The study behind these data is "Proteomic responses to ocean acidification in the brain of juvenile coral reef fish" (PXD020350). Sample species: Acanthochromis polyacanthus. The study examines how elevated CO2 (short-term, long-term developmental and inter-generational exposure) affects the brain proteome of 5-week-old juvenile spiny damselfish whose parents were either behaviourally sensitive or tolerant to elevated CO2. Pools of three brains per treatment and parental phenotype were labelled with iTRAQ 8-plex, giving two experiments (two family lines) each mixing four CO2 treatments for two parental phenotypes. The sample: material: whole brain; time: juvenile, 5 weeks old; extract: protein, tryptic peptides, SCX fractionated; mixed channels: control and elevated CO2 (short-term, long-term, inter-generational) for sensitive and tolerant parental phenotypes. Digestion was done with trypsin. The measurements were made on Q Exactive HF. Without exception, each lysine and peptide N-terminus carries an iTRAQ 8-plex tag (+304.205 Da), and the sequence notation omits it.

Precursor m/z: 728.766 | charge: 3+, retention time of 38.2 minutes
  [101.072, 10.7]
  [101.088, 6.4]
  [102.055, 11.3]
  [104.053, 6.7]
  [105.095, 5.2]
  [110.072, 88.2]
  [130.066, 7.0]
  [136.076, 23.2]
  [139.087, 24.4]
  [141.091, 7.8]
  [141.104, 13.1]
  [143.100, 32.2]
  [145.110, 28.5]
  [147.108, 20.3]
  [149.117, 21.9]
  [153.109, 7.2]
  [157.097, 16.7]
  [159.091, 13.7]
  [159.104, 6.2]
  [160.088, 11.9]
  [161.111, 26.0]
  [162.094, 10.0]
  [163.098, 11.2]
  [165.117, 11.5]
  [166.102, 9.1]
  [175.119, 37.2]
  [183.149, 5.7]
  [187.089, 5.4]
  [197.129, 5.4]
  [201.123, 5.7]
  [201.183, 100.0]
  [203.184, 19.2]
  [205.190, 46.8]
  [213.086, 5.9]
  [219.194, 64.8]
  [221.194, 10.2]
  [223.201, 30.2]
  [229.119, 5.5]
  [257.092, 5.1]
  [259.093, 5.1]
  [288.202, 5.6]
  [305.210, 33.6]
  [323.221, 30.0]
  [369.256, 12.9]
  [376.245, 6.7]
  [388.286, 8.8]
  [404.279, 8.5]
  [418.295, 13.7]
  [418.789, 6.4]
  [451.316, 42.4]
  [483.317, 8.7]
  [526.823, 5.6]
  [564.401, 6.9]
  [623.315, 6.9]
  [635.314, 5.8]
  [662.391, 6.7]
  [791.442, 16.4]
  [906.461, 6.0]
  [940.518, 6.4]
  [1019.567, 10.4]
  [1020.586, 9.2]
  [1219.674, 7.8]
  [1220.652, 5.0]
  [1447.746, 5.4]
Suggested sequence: KVESLLDEINFLR [90%]
Molecular formula: C85[13C]14H166N24[15N]2O28; Monoisotopic mass: 2183.2775 Da; Protein match: Internexin neuronal intermediate filament protein, alpha b (A0A3Q1F529); Protein's organism: Acanthochromis polyacanthus; Measured neutral mass: 2183.276 Da
Labelled peaks:
y1 175.119
tag ion 305.210
y6 791.442
b1^2 369.256
imm E 102.055
y8 1019.567
b3^2 483.317
y10 1219.674
y5 662.391
b11-NH3^2 940.518
b2^2 418.789
y7 906.461
y2 288.202
b4^2 526.823